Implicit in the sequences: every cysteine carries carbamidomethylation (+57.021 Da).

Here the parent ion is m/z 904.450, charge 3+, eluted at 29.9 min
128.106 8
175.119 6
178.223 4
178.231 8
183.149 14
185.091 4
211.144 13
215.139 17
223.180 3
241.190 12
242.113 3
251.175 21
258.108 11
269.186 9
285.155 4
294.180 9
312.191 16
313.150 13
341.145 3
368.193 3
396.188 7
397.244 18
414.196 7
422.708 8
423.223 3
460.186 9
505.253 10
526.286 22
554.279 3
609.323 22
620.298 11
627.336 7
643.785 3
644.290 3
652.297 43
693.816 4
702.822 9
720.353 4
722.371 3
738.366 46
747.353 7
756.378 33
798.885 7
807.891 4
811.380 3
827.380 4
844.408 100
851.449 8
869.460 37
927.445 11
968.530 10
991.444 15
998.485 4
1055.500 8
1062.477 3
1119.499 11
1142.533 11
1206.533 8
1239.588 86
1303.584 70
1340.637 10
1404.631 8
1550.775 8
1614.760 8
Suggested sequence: (ac)-LLQETELVEPLTPSGAM(ox)PNQAQMR
Reliability: 90%
PTMs: acetylation on the N-terminus and oxidation on M17
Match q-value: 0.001
Interpreted peaks:
a1	128.11
y1	175.12
int. PL-28	183.15
int. PS	185.09
int. PL	211.14
int. LT	215.14
a2	241.19
int. PSG	242.11
b2-18	251.18
int. QE	258.11
b2	269.19
int. PLT-18	294.18
int. PLT	312.19
int. PSGA	313.15
b3	397.24
y7-17^2+	414.20
y7^2+	422.71
int. PSGAM(ox)	460.19
y4	505.25
b4	526.29
b5-18	609.32
y12-64^2+	620.30
b5	627.34
y12-17^2+	643.79
y12-17^2+ iso1	644.29
y12^2+	652.30
y13-18^2+	693.82
y13^2+	702.82
b6-18	738.37
y6	747.35
b6	756.38
y15-18^2+	798.89
y15^2+	807.89
y7-17	827.38
y7	844.41
b7-18	851.45
b7	869.46
y8-64	927.45
b8	968.53
y8	991.44
y9-64	998.49
y10-64	1055.50
y9	1062.48
y10	1119.50
y11-64	1142.53
y11	1206.53
y12-64	1239.59
y12	1303.58
y13-64	1340.64
y13	1404.63
y15-64	1550.78
y15	1614.76

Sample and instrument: The specimen is from Homo sapiens. The study maps site-specific N-glycosylation of the ErbB2 receptor in gastric cancer cells and asks how ST6Gal1-mediated alpha2,6-sialylation affects trastuzumab sensitivity. ErbB2 was immunoprecipitated from NCI-N87 wild-type and three CRISPR ST6GAL1 knockout clones (two biological replicates), gel-purified and analysed by glycoproteomics. Recorded for this sample: material: ErbB2 immunoprecipitate, gel band. Protein cleavage by trypsin. The instrument in this experiment was Orbitrap Fusion; ions were fragmented by HCD.